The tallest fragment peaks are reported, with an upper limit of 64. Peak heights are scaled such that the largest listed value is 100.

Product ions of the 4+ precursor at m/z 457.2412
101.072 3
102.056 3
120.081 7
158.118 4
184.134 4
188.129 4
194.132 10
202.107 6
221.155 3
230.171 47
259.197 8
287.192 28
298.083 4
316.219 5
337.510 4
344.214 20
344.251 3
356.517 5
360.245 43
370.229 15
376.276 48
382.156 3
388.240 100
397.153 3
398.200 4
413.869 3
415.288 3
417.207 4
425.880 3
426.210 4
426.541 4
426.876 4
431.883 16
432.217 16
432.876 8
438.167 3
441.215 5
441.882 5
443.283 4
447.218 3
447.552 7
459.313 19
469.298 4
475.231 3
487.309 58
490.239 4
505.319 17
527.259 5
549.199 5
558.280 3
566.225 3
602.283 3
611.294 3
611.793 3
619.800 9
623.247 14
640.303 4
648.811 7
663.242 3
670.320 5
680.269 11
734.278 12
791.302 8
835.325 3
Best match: [TMT6plex]-GTVTGQVQGPEEK[TMT6plex] with a calcium ion in place of two protons (+37.947 Da) (unlocalised)
Match confidence: 90%
Also possible: none close
Species: Mus musculus
Fragment matches:
101.072 → imm(Q)
102.056 → imm(E)
230.171 → whole tag
259.197 → a1
287.192 → b1
360.245 → a2
370.229 → b2-18
376.276 → y1
388.240 → b2
459.313 → a3
469.298 → b3-18
487.309 → b3
505.319 → y2
527.259 → y7^2
619.800 → y9^2
670.320 → y10^2

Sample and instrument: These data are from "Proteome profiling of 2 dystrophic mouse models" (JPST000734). Organism of origin: Mus musculus. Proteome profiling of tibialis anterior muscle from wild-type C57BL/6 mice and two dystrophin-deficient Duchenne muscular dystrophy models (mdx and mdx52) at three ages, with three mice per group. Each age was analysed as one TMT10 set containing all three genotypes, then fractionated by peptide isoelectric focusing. Sample conditions: strain: C57BL/6 background; material: tibialis anterior muscle; health: mixed: healthy and Duchenne muscular dystrophy models; time: 80 weeks of age; multiplexed genotypes: wild type, mdx, mdx52 (3 mice each); fraction: IEF fraction 61. Proteins were subjected to digestion with trypsin. Peptides were fragmented with HCD and the spectra were recorded on Q Exactive.